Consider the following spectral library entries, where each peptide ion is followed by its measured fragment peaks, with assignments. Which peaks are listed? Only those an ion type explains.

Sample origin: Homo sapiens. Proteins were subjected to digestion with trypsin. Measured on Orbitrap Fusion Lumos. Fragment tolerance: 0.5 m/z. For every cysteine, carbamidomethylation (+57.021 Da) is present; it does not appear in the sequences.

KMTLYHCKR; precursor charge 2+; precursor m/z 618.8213
175.1 505 y1+
446.2 252 y3-NH3+ or a4+
463.1 526 y3+
489.3 562 y7++
600.4 913 y4+
609.9 953 p-H2O++
763.4 659 y5+
876.5 425 y6+
977.5 999 y7+
978.4 570 y7+ isotope
1108.5 363 y8+
1109.5 261 y8+ isotope
How sure: secure, 99%